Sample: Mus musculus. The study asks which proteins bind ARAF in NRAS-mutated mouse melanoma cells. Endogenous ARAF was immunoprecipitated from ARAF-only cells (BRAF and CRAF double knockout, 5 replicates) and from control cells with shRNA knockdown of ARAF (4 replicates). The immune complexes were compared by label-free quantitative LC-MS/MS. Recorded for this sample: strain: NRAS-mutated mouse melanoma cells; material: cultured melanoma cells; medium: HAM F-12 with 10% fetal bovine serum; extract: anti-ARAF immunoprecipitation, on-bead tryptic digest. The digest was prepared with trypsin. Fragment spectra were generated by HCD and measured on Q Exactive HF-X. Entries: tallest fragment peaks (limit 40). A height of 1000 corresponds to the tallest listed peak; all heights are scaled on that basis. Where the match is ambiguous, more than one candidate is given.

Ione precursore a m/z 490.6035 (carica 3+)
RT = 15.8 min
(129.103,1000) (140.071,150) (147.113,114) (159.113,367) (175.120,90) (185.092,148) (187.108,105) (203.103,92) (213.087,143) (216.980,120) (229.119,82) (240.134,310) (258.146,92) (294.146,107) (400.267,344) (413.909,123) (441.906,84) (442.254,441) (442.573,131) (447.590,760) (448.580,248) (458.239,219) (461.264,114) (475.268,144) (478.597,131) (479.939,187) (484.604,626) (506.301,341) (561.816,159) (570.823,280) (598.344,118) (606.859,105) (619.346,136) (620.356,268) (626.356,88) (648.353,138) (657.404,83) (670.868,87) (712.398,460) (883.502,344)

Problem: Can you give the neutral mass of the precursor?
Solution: 1468.789 Da. Working: subtract the proton mass 1.00728 from the m/z, then multiply by 3.

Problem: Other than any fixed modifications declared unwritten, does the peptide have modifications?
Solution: No, none to report.

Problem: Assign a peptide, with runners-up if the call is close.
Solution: ETVEKPEEKPRK
Posterior probability: 0.99

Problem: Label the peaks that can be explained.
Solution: y1 147.113, y3 400.267, y5 657.404, y7 883.502, y7 2+ 442.254, y8 2+ 506.301, y9 2+ 570.823, y10 2+ 620.356, y10 3+ 413.909, y11 3+ 447.590, y1-H2O 129.103, y9-H2O 2+ 561.816, b2-H2O 213.087, a2 203.103, parent-H2O 3+ 484.604